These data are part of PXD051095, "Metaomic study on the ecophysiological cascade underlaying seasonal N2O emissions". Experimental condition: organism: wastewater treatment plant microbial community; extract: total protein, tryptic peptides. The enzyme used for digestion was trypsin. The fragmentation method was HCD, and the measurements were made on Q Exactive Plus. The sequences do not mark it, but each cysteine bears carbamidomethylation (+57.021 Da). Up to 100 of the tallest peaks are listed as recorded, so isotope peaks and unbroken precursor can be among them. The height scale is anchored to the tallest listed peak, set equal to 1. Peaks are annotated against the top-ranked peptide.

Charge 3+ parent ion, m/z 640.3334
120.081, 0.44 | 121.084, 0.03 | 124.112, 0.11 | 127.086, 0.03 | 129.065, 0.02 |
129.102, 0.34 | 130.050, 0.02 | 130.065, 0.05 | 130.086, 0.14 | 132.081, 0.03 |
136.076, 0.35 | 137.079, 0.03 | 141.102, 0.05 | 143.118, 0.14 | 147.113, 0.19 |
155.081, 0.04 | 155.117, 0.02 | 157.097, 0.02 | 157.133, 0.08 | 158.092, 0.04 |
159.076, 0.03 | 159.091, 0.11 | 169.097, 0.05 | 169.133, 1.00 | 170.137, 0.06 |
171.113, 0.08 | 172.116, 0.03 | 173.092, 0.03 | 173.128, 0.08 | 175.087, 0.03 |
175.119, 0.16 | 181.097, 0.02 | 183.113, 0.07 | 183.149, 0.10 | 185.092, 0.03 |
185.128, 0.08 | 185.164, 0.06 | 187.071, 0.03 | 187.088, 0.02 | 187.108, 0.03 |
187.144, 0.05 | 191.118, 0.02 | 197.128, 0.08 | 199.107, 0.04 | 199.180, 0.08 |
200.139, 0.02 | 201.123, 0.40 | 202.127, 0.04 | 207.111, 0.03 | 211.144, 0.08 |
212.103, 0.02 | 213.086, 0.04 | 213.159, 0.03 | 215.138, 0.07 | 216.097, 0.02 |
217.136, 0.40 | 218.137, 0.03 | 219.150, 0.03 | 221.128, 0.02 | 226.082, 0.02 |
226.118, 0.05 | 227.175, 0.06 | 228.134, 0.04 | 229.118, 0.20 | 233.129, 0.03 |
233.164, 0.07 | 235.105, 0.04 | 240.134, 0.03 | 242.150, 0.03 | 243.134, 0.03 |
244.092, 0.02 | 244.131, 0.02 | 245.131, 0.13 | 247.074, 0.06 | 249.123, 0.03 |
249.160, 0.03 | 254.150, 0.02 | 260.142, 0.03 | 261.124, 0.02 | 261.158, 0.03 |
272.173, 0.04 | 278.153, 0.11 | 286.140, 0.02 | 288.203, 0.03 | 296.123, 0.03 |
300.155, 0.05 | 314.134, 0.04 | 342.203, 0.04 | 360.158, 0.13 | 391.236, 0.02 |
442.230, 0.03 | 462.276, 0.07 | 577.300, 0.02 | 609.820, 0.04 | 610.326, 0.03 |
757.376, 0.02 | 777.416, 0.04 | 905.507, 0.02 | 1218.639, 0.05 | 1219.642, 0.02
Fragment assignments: 147.113 [y1 +K]; 278.153 [y2 +M]; 391.236 [y3 +L]; 462.276 [y4 +A]; 577.300 [y5 +D]; 777.416 [y7 +TV]; 905.507 [y8 +K]; 1218.639 [y11 +PTD]; 609.820 [y11(2+)]; 245.131 [b2 +LM]; 360.158 [b3 +D]; 129.102 [y1-H2O]; 130.086 [y1-NH3]; 260.142 [y2-H2O]; 261.124 [y2-NH3]; 217.136 [a2]; 218.137 [a2 M+1]; 610.326 [y11(2+) M+1]; 1219.642 [y11 M+1]
ID: LMDIIDPTDKTVDALMK [likely]; alternatively LMDILDPTDKTVDALMK [unlikely]
Leucine and isoleucine cannot be told apart here.
Observed mass: 1917.978 Da